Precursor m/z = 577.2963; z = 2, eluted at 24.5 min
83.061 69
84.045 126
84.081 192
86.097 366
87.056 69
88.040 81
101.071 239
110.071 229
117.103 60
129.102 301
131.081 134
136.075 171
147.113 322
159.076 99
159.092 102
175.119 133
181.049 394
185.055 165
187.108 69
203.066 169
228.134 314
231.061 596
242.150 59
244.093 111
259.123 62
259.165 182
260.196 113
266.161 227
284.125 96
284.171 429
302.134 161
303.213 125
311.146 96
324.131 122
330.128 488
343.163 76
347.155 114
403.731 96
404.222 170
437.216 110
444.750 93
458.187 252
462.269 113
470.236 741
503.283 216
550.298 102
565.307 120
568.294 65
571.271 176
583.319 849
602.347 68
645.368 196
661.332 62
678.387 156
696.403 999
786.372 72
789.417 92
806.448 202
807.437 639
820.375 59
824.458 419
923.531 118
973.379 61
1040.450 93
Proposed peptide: DDVQLLGEHK
Probability correct: 99%
Calculated monoisotopic mass: 1152.5775 Da; Mass error: +0.5 ppm; Matched intensity: 74%; Backbone bonds with an ion: 7 of 9; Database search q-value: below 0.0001; Organism: Sordaria macrospora; Neutral mass: 1152.578 Da; Residues the ladder does not order: G7-E8
Peak labels: {"y1+": 147.113, "y2+": 284.171, "y4+": 470.236, "y5+": 583.319, "y6+": 696.403, "y7+": 824.458, "y8+": 923.531, "y8++": 462.269, "b2+": 231.061, "b3+": 330.128, "b4+": 458.187, "b5+": 571.271, "y1-H2O+": 129.102, "y2-H2O+": 266.161, "y5-H2O+": 565.307, "y6-H2O+": 678.387, "y7-H2O+": 806.448, "y7-NH3+": 807.437, "y7-H2O++": 403.731, "y7-NH3++": 404.222, "a1+": 88.040, "a2+": 203.066, "a3+": 302.134, "precursor-H2O++": 568.294, "internal VQ": 228.134, "internal QL": 242.150, "internal GEH": 324.131, "internal DVQ": 343.163, "internal LGEH": 437.216, "imm(E-H2O)": 84.045, "imm(K-NH3)": 84.081, "imm(L/I)": 86.097, "imm(Q)": 101.071, "imm(H)": 110.071}

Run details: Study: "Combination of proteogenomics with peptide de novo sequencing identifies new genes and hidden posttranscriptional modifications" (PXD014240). Organism: Sordaria macrospora. Sample details: strain: R19027 (wild type); genotype: wild type; genome: PRJNA391581; material: mycelium; time: 7 days; medium: BMM liquid medium; method: trypsin digestion, pH 8. The digestion used trypsin.